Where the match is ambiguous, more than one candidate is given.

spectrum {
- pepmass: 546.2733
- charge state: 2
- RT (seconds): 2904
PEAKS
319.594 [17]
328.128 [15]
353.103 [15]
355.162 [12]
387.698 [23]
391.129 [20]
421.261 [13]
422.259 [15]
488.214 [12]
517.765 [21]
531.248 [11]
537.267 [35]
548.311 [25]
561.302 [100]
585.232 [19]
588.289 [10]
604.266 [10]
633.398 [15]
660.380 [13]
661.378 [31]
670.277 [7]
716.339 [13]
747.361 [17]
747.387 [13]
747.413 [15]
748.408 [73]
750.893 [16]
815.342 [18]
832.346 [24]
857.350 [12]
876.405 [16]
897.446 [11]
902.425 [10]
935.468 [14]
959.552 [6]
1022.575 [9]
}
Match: GTGESVWDIK
Assignment confidence: 99%
Other candidates: n/a
Mods: none; Calculated mass: 1090.5295 Da; Precursor error: +2.3 ppm; Matched intensity: 31%; Backbone bonds with an ion: 5 of 9; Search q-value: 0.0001; Stretches of unproven order: T2-E4, W7-D8, I9-K10
Fragment ions:
y4 561.302
y5 +V 660.380
y6 +S 747.413
y9++ +TGE 517.765
b6 531.248
b8 +WD 832.346
precursor-H2O++ 537.267

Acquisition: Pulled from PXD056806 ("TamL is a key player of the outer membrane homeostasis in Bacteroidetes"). The sample under study is from Flavobacterium johnsoniae. Protease: trypsin. What were the spectra measured on? timsTOF Pro.